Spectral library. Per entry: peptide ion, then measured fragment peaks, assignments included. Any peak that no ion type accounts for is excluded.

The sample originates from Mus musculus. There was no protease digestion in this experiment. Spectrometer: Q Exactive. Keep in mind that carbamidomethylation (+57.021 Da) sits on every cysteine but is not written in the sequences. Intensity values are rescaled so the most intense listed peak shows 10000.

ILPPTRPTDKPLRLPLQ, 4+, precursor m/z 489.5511
101.07=224 <imm(Q)>
130.05=870 <y1-NH3+>
147.08=1260 <y1+>
183.15=216 <int(LP-CO)>
199.18=2018 <a2+>
211.14=164 <int(LP)>
227.17=698 <b2+>
626.40=754 <y5+>
668.33=481 <int(PTRPTD)>
690.46=179 <int(PLRLPL)>
739.47=160 <y6+>
836.53=1093 <y7+>
1457.88=306 <a13+>
1485.88=854 <b13+>
1534.90=404 <y13+>
1631.95=6943 <y14+>
1729.00=10000 <y15+>
How sure: very high, 99%

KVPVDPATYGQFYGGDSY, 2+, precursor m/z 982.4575
101.07=2131 <imm(Q)>
120.08=8298 <imm(F)>
136.08=7056 <imm(Y)>
182.08=3463 <y1+>
228.17=6397 <b2+>
269.11=7333 <y2+>
312.16=8511 <int(PVD)>
317.11=6620 <int(GGDS)>
366.13=1959 <y3-H2O+>
393.14=3354 <int(YGGD)>
424.29=1888 <b4+>
480.17=4302 <y5-H2O+>
498.18=3465 <y5+>
539.32=10000 <b5+>
661.24=5936 <y6+>
808.31=3337 <y7+>
808.45=2084 <b8+>
891.92=3652 <b17++>
973.95=2037 <parent-NH3++>
1156.59=4966 <b11+>
1303.65=1866 <b12+>
1466.73=2368 <b13+>
1467.73=3940 <b13+ iso1>
How sure: very high, 99%

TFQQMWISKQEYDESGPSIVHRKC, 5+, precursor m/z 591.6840
101.07=1709 <imm(Q)>
102.06=1864 <imm(E)>
104.05=2076 <imm(M)>
110.07=1499 <imm(H)>
120.08=4290 <imm(F)>
136.08=5713 <imm(Y)>
159.09=6890 <imm(W)>
173.13=2144 <int(IS-CO)>
179.05=998 <y1+>
201.12=1377 <int(IS)>
216.13=1495 <int(SK)>
217.08=787 <int(ES)>
221.13=4114 <a2+>
249.12=1247 <b2+>
257.12=1384 <int(QQ)>
377.18=1035 <b3+>
463.24=745 <y3+>
505.24=2384 <b4+>
600.30=2438 <y4+>
636.28=1656 <b5+>
699.37=3088 <y5+>
812.46=886 <y6+>
822.34=1844 <b6+>
899.49=1437 <y7+>
902.92=1509 <y15++>
996.54=6377 <y8+>
1053.56=6689 <y9+>
1140.59=10000 <y10+>
1251.62=2827 <y11-H2O+>
1269.63=3550 <y11+>
1384.65=5938 <y12+>
1547.73=3127 <y13+>
1676.76=2234 <y14+>
1787.80=2036 <y15-NH3+>
1932.90=1975 <y16+>
2001.92=2455 <y17-H2O+>
2019.95=1744 <y17+>
2133.03=9092 <y18+>
2301.08=1010 <y19-H2O+>
2319.12=3862 <y19+>
How sure: very high, 99%

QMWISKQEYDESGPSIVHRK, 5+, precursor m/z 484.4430
102.06=2808 <imm(E)>
110.07=995 <imm(H)>
129.10=3850 <y1-H2O+>
136.08=7212 <imm(Y)>
159.09=3345 <imm(W)>
167.08=1848 <int(PS-H2O)>
185.09=662 <int(PS)>
216.13=754 <int(SK)>
232.11=963 <a2+>
242.09=620 <b2-H2O+>
245.08=928 <int(DE)>
260.11=1047 <b2+>
279.10=535 <int(YD)>
303.21=757 <y2+>
428.17=697 <b3-H2O+>
429.16=1807 <b3-NH3+>
440.27=2529 <y3+>
446.18=1294 <b3+>
539.34=4504 <y4+>
541.26=683 <b4-H2O+>
542.24=551 <b4-NH3+>
652.43=1792 <y5+>
739.46=4219 <y6+>
818.50=604 <y7-H2O+>
836.51=10000 <y7+>
875.52=746 <y8-H2O+>
893.53=8125 <y8+>
1013.48=1725 <b8-H2O+>
1031.49=1047 <b8+>
1091.59=3503 <y10-H2O+>
1109.60=2222 <y10+>
1206.62=820 <y11-H2O+>
1224.63=2307 <y11+>
1291.57=2959 <b10-H2O+>
1841.91=983 <y16-H2O+>
How sure: very high, 99%